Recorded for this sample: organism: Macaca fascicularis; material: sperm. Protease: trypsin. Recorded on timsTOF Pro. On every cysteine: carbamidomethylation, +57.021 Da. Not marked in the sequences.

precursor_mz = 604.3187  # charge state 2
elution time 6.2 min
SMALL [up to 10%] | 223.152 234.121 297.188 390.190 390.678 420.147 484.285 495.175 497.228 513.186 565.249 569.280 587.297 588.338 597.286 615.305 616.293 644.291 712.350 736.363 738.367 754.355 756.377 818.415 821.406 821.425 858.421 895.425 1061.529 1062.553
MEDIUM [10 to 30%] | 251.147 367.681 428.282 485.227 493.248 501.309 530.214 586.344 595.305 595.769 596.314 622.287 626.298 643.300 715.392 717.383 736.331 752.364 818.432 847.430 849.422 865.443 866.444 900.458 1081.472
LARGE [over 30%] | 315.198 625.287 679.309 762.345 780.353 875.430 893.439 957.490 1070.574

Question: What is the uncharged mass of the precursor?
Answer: Result 1206.623 Da; calc: (m/z − 1.00728) × 2.

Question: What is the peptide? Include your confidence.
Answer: HLGGQEGTIPAK (confidence 0.99)

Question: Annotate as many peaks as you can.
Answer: y3 (315.198), y4 (428.282), y6 (586.344), y7 (715.392), y10 (957.490), y11 (1070.574), b2 (251.147), b5 (493.248), b6 (622.287), b7 (679.309), b8 (780.353), b8(2+) (390.678), b9 (893.439), b11 (1061.529), y3-18 (297.188), b8-18 (762.345), b9-18 (875.430), a2 (223.152), a8 (752.364), a9 (865.443), a9 M+1 (866.444)

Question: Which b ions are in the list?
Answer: b2, b5, b6, b7, b8, b9 and b11.